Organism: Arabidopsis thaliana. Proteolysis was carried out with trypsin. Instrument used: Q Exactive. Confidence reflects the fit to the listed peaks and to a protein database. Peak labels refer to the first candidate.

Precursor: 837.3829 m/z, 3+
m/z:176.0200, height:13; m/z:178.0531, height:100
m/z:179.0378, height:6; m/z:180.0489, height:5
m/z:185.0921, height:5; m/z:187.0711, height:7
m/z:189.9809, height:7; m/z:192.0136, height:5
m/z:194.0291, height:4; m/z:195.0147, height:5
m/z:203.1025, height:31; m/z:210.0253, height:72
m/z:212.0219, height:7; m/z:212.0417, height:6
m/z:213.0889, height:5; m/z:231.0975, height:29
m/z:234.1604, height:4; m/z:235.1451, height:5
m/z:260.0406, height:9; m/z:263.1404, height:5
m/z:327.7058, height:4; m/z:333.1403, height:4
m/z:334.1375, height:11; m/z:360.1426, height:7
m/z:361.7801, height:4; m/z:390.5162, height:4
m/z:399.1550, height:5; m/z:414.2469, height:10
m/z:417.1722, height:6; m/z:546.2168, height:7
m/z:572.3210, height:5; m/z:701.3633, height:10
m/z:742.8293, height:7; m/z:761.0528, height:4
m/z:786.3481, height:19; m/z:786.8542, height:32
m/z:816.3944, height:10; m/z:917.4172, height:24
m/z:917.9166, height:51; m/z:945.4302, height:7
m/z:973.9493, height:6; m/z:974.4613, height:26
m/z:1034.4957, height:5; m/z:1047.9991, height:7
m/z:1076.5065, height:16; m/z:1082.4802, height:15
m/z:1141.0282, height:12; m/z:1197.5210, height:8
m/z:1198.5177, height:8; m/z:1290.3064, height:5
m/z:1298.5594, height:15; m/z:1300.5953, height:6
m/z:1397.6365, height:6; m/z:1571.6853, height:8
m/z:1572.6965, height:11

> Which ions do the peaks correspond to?
203.1025 a2; 213.0889 b2-H2O; 231.0975 b2; 334.1375 internal-EGF; 360.1426 b3; 399.1550 b4-H2O; 414.2469 y4; 546.2168 b5-H2O; 572.3210 y6; 701.3633 y7; 742.8293 y14++; 786.3481 y15++; 786.8542 y15++ isotope; 816.3944 y8; 917.4172 y17++; 917.9166 y17++ isotope; 945.4302 y9; 973.9493 y18++; 1082.4802 y10; 1197.5210 y11; 1198.5177 y11 isotope; 1298.5594 y12; 1397.6365 y13; 1571.6853 y15; 1572.6965 y15 isotope

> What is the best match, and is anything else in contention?
#1 TEEGFIYVSSVTDHEDESAPAAR (confidence 99%)